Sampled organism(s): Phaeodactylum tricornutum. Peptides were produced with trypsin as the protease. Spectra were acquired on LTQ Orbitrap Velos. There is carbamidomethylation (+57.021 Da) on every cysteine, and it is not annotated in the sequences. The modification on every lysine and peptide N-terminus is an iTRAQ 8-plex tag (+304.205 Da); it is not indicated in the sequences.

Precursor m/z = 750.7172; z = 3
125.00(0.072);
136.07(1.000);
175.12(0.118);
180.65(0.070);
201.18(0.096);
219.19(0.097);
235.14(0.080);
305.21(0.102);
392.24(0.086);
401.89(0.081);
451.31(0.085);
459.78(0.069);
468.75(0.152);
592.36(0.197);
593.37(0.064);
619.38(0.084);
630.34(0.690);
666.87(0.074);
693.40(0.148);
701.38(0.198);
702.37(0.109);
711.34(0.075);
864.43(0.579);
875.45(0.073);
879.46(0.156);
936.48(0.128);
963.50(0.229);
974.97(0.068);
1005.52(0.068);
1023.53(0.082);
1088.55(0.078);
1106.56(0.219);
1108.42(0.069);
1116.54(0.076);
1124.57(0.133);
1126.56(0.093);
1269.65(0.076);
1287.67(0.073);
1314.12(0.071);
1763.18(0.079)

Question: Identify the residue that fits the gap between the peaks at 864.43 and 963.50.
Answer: Between the peaks lies a gap of 99.07, matching valine (V), for which the residue mass is 99.07.

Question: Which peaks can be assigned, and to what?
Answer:
136.07 → Y immonium
175.12 → y1
305.21 → whole tag
392.24 → b1
592.36 → b3
630.34 → y6
693.40 → b4
701.38 → y7
864.43 → y8
879.46 → b6
936.48 → b7
963.50 → y9
1005.52 → b8-H2O
1023.53 → b8
1106.56 → b9-H2O
1124.57 → b9
1126.56 → y10
1269.65 → b10-H2O

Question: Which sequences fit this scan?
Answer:
1. STVTGQ(deam)GSTYVYAPGPGFR (98%)